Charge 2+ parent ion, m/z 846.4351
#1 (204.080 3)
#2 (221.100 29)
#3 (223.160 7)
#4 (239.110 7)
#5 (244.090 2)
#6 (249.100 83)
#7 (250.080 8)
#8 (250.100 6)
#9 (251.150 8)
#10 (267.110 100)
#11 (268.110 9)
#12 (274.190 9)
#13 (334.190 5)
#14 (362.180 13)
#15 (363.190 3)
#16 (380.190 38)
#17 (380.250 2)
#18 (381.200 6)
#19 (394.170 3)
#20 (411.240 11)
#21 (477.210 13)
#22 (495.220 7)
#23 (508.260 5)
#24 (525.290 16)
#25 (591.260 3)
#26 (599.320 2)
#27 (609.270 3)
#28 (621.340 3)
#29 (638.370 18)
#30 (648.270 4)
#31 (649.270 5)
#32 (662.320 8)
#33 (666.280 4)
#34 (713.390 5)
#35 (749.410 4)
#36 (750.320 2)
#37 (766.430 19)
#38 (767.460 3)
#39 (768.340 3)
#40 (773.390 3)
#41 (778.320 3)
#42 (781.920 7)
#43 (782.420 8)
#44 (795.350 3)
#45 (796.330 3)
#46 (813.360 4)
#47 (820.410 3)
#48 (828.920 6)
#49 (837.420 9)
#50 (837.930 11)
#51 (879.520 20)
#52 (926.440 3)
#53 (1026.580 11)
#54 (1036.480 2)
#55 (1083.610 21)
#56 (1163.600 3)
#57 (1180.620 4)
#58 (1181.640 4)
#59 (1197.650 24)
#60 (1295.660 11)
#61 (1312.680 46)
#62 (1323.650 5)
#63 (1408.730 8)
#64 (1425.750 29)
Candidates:
* EHIDNGFLQLNHVR [99%]
Cleavages seen: 12 of 13; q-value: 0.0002; Organism: Rattus norvegicus; Observed mass: 1690.856 Da; Peptide ends: one end was not made by the enzyme; Stretches of unproven order: V13-R14
Assigned peaks: [(239.110, "a2"), (249.100, "b2-H2O"), (251.150, "internal-HI"), (267.110, "b2"), (274.190, "y2"), (362.180, "b3-H2O"), (380.190, "b3"), (411.240, "y3"), (477.210, "b4-H2O"), (495.220, "b4"), (508.260, "y4-NH3"), (525.290, "y4"), (591.260, "b5-H2O"), (599.320, "y10++"), (609.270, "b5"), (621.340, "y5-NH3"), (638.370, "y5"), (648.270, "b6-H2O"), (649.270, "b6-NH3"), (666.280, "b6"), (713.390, "y12++"), (749.410, "y6-NH3"), (766.430, "y6"), (773.390, "y13-NH3++"), (781.920, "y13++"), (782.420, "y13++ iso1"), (795.350, "b7-H2O"), (796.330, "b7-NH3"), (813.360, "b7"), (837.420, "prec-H2O++"), (837.930, "prec-NH3++"), (879.520, "y7"), (926.440, "b8"), (1026.580, "y8"), (1036.480, "b9-H2O"), (1083.610, "y9"), (1180.620, "y10-NH3"), (1197.650, "y10"), (1295.660, "y11-NH3"), (1312.680, "y11"), (1408.730, "y12-NH3"), (1425.750, "y12")]

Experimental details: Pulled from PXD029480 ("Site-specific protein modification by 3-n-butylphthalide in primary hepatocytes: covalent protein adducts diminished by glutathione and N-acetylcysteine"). Sample source (organism): Rattus norvegicus. Protein digestion was performed with trypsin. The mass spectrometer used for acquisition was Q Exactive HF-X.